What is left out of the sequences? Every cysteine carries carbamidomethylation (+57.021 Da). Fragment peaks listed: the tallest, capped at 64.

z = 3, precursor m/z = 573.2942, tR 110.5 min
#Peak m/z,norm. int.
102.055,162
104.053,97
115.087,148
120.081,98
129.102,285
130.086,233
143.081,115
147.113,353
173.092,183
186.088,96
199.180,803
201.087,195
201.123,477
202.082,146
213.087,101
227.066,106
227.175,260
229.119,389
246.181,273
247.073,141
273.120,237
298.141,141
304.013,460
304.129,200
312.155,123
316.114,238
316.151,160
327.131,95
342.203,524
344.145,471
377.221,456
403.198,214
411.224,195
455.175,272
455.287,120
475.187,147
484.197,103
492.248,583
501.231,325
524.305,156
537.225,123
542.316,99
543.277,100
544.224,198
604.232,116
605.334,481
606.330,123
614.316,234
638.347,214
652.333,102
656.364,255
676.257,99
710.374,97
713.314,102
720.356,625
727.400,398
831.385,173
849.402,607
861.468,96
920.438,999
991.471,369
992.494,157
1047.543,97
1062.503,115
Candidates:
* IIDLSNAAAEDIDMVK: almost certain, 99%
Mass error: +0.2 ppm | Organism: Helicobacter cinaedi | Residues the ladder does not order: none
Fragment matches:
102.055 imm. E
104.053 imm. M
115.087 int(AA-CO)
129.102 y1-H2O
130.086 y1-NH3
143.081 int(AA)
147.113 y1
173.092 int(AE-CO)
186.088 int(NA)
199.180 a2
201.087 int(AE)
201.123 int(LS)
202.082 int(SN)
227.175 b2
229.119 int(ID)
246.181 y2
247.073 int(DM)
273.120 int(SNA)
298.141 int(DLS-H2O)
316.114 int(AED)
316.151 int(DLS)
342.203 b3
344.145 int(DID)
377.221 y3
455.287 b4
475.187 int(DIDM)
492.248 y4
524.305 b5-H2O
542.316 b5
605.334 y5
638.347 b6-H2O
656.364 b6
710.374 b7-NH3
720.356 y6
727.400 b7
831.385 y7-H2O
849.402 y7
920.438 y8
991.471 y9
1062.503 y10

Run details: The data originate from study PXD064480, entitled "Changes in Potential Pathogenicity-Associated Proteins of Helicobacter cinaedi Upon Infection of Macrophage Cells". Biological source: Helicobacter cinaedi CCUG 18818 = ATCC BAA-847. Experimental condition: strain: ATCC BAA-847. The digestion used trypsin. MS used: Q Exactive HF.